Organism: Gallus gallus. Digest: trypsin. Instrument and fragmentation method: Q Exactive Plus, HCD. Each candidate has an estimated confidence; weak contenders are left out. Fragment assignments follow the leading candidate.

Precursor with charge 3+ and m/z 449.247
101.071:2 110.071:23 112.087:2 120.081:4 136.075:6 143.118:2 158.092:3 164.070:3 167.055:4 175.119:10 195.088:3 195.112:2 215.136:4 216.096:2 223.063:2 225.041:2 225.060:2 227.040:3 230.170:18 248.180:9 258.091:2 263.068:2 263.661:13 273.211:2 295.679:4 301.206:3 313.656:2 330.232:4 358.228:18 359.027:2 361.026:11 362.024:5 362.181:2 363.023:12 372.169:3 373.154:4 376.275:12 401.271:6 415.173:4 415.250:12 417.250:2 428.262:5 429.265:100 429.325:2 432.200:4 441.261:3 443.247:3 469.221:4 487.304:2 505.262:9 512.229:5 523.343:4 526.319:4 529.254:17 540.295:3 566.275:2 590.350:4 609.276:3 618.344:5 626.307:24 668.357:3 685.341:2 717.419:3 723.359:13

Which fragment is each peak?
Imm-Q 101.07, Imm-R-NH3 112.09, y1-NH3 158.09, y1 175.12, internal-PP 195.11, cleaved tag 230.17, internal-PC[Carbamidomethyl] 258.09, y5^2 313.66, a1 330.23, b1 358.23, y6^2 362.18, a2 401.27, y3-NH3 415.17, b2 429.27, y3 432.20, precursor-H2O^3 443.25, y4-NH3 512.23, b3 526.32, y4 529.25, y5-NH3 609.28, y5 626.31, y6 723.36

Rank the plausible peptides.
[TMT6plex]-QAPPPPPPC[Carbamidomethyl]R
Confidence in the match: 0.99
Close rivals: none

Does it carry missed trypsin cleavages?
No missed cleavages.

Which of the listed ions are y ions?
y1, y3, y4, y5 and y6.